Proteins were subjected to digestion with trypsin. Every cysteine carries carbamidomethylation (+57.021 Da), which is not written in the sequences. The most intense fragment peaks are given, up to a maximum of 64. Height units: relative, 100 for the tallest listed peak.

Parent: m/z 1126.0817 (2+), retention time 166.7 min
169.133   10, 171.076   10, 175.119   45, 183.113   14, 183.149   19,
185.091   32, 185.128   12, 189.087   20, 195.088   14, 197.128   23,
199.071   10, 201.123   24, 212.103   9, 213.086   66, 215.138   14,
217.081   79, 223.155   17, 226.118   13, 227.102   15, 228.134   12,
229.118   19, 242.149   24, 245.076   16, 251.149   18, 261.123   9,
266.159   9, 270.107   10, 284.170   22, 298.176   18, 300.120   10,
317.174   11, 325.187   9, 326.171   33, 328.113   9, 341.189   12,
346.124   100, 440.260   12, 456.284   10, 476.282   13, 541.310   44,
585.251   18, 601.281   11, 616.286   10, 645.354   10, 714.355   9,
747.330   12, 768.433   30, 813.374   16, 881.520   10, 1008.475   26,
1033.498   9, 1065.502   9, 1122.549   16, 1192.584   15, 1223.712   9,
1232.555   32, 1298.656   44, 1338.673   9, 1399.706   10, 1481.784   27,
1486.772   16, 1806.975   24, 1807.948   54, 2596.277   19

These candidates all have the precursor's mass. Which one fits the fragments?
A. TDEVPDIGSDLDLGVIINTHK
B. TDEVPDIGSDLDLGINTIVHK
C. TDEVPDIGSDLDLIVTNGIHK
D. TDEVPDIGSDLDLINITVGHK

Final answer: D, TDEVPDIGSDLDLINITVGHK. A count of matched b and y ions gives 6 for A, 6 for B, 7 for C and 10 for D.

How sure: almost certain
Assigned peaks: y2 284.170, y3 341.189, y4 440.260, y5 541.310, y7 768.433, y8 881.520, y14 1481.784, y17 1806.975, b2 217.081, b3 346.124, y2-H2O 266.159, b2-H2O 199.071, b3-H2O 328.113, a2 189.087, int(EVP) 326.171, int(PDIGSD) 585.251